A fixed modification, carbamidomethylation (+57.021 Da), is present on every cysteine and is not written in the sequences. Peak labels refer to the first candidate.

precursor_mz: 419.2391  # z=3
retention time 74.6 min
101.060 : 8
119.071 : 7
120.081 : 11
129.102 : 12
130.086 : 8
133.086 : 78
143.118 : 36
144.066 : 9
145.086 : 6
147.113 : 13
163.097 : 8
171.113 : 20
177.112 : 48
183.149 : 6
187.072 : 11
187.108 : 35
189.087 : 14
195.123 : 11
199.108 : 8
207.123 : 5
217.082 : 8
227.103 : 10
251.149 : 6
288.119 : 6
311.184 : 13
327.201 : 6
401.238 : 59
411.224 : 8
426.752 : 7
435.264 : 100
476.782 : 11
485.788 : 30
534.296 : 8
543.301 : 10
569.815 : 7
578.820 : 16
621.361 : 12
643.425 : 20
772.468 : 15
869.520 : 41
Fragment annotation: 147.113 [y1+]; 643.425 [y5+]; 772.468 [y6+]; 869.520 [y7+]; 435.264 [y7++]; 485.788 [y8++]; 543.301 [y9++]; 578.820 [y10++]; 171.113 [b2+]; 129.102 [y1-H2O+]; 130.086 [y1-NH3+]; 426.752 [y7-NH3++]; 476.782 [y8-H2O++]; 534.296 [y9-H2O++]; 569.815 [y10-H2O++]; 143.118 [a2+]; 187.072 [int AD]; 189.087 [int DT-CO]; 199.108 [int TP]; 217.082 [int DT]; 227.103 [int PE]; 288.119 [int ADT]
Best hit: VADTPENLRLK, almost certain
Mods: none
Formula: C54H94N16O18
Theoretical neutral mass: 1254.6932 Da
Protein: LIM and SH3 domain protein 1 (LASP1, Q14847)
Location: 65-75
Species: Homo sapiens
Precursor neutral mass: 1254.695 Da
Residues whose order the peaks leave open: N7-L10

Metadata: Taxon: Homo sapiens. Experimental condition: material: colorectal tissue, microdissected cells (FFPE); clinical group: normal mucosa. Precursors were fragmented using HCD.